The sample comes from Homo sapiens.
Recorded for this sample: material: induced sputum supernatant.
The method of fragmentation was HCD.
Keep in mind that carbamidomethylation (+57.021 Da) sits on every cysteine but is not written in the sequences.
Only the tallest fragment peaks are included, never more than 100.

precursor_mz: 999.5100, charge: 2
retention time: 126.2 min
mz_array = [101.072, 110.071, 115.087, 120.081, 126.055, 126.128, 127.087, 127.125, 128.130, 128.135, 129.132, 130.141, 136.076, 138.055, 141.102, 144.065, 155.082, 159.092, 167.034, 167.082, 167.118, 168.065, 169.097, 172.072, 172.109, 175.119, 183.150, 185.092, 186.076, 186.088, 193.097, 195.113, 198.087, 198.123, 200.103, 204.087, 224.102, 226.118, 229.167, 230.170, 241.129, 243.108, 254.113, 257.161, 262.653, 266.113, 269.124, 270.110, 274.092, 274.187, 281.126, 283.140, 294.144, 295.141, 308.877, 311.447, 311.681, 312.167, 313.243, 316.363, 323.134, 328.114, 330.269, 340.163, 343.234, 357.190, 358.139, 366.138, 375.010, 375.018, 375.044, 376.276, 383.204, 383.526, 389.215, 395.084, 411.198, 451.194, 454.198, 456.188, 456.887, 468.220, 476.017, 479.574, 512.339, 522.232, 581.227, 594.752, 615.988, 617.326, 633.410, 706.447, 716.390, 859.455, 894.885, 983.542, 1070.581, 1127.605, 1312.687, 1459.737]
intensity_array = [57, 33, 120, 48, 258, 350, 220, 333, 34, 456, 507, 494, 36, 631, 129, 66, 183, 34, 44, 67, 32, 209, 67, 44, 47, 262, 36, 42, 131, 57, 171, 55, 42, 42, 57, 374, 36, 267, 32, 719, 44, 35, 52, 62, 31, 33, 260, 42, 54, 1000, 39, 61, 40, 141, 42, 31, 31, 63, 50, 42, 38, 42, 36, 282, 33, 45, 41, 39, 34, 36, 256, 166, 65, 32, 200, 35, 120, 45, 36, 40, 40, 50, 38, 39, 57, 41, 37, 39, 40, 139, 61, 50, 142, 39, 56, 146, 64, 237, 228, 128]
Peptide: APGNAQFGQGSGPIVLDDVR, firm
Modified residues: none
Molecular formula: C86H136N26O29
Monoisotopic mass: 1996.9967 Da
Error: +4.4 ppm
Order taken from the database: A1-P2, Q6-F7, G8-Q9, G12-I14, L16-D17
Ion assignments:
274.187 y2
340.163 b4
226.118 b3
175.119 y1
269.124 int PGN
1127.605 y11
1312.687 y13
389.215 y3
983.542 y9
716.390 y6
617.326 y5
141.102 a2
411.198 b5
169.097 b2
383.204 a5
1070.581 y10
312.167 a4
257.161 y2-NH3
101.072 imm Q
468.220 int PGNAQ
120.081 imm F
198.123 a3
522.232 b6-NH3
323.134 b4-NH3
243.108 int GNA